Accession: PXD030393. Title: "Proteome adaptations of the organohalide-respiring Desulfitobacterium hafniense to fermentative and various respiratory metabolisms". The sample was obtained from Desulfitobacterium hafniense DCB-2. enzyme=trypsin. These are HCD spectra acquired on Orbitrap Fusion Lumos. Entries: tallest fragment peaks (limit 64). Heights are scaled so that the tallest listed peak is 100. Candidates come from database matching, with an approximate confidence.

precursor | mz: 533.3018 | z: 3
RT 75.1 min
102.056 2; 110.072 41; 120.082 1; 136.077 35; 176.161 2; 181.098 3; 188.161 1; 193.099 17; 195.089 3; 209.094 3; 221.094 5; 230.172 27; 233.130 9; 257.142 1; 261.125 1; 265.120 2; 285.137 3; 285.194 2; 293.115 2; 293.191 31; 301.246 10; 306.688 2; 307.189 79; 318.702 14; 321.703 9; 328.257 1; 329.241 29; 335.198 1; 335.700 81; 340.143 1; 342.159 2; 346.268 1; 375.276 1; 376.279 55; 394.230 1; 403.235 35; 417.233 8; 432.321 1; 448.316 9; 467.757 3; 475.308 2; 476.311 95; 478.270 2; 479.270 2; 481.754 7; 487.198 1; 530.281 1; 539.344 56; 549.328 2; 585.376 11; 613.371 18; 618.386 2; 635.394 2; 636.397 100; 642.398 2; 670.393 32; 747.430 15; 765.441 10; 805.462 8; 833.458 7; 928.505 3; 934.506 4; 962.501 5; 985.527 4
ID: (tmt)-VFHGYEPYK(tmt)
Probability: 99%
PTMs: a TMT 6/10/11-plex tag on the N-terminus and a TMT 6/10/11-plex tag on K9; Share of listed intensity explained: 88%; Bond coverage: 8 of 8; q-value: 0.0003; Protein match: Large ribosomal subunit assembly factor BipA (bipA, B8FWE0); Position in protein: 469-477; Species: Desulfitobacterium hafniense; Neutral mass: 1596.884 Da; Peptide ends: one end was not made by the enzyme
Peak labels:
y1	376.279
y2	539.344
y3	636.397
y3++	318.702
y4	765.441
y5	928.505
y6	985.527
b1	329.241
b2	476.311
b3	613.371
b3++	307.189
b4	670.393
b4++	335.700
b5	833.458
b5++	417.233
b6	962.501
b6++	481.754
b7++	530.281
y3-H2O	618.386
y4-H2O	747.430
a1	301.246
a2	448.316
a3	585.376
a4	642.398
a5	805.462
a6	934.506
internal GY-CO	193.099
internal HG	195.089
internal GY	221.094
internal PY-CO	233.130
internal FH-CO	257.142
internal PY	261.125
internal YE-CO	265.120
internal FH	285.137
internal YE	293.115
internal FHG	342.159
internal HGYE	487.198
Imm-E	102.056
Imm-H	110.072
Imm-F	120.082
Imm-Y	136.077
tag ion	230.172